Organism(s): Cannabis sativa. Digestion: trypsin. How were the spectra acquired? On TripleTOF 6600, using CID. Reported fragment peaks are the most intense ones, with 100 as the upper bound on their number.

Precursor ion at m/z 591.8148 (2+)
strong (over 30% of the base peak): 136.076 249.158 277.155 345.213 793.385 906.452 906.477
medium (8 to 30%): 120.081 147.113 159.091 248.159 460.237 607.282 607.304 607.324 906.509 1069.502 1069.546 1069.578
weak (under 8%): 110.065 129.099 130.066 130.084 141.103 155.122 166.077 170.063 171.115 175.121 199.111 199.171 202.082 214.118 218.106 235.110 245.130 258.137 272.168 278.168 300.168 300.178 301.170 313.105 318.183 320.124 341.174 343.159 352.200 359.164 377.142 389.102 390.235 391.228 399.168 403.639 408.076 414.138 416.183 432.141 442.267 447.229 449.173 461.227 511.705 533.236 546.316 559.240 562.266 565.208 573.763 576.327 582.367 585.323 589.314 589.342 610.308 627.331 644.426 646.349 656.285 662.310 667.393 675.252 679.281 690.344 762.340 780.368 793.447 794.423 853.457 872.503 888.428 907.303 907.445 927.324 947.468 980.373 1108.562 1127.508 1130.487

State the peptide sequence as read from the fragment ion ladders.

Neutral mass 1181.615 Da (precursor m/z 591.8148, 2+).

With water plus a proton (19.018) as the starting point, the y ladder from the C-terminus reads:
y1 147.113: +128.095 = K
y2 248.159: +101.046 = T
y3 345.213: +97.054 = P
y4 460.237: +115.024 = D
y5 607.304: +147.067 = F
y6 793.385: +186.081 = W
y7 906.477: +113.092 = L/I
y8 1069.546: +163.069 = Y
How far from the last y ion to MH+? 113.08 = L/I

Reading from the N-terminal end, the b series starts at a proton (1.007):
b2 277.155: +276.148 = a gap that may be L/I + Y (this step gives no order)
b3 390.235: +113.080 = L/I
b4 576.327: +186.092 = W

The peptide matched here is IYLWFDPTK; its mass is calculated as 1181.612 Da. Note that the steps do not separate L from I.

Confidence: very high
Fragment ions: y1 = 147.113, y2 = 248.159, y3 = 345.213, y4 = 460.237, y5 = 607.304, y6 = 793.385, y7 = 906.477, y8 = 1069.546, b2 = 277.155, b3 = 390.235, b4 = 576.327, y1-NH3 = 130.084, a2 = 249.158, internal LW = 300.168, internal LWFD = 562.266, imm(F) = 120.081, imm(Y) = 136.076, imm(W) = 159.091